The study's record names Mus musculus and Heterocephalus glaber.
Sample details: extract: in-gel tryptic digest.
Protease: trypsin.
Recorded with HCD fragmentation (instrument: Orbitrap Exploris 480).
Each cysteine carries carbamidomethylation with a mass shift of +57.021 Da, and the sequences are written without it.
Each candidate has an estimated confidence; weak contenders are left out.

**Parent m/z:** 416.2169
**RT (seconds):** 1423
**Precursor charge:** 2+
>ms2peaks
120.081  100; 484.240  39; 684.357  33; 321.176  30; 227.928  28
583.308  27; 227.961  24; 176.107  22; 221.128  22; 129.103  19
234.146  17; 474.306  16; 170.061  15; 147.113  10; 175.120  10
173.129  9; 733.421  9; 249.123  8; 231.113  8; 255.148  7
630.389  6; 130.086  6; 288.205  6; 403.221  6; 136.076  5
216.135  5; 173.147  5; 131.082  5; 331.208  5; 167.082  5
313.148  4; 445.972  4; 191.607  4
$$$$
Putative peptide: FTVYSSK (prob. 0.99)
PTMs: none
Intensity explained: 64%
Cleavages seen: 6 of 6
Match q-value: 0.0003
From protein: Cyclin-dependent kinase 14 (Cdk14, O35495)
Protein positions: 371-377
Species: Mus musculus
Matched peaks:
147.113  y1
234.146  y2
321.176  y3
484.240  y4
583.308  y5
684.357  y6
249.123  b2
129.103  y1-18
130.086  y1-17
216.135  y2-18
231.113  b2-18
221.128  a2
120.081  imm. F
136.076  imm. Y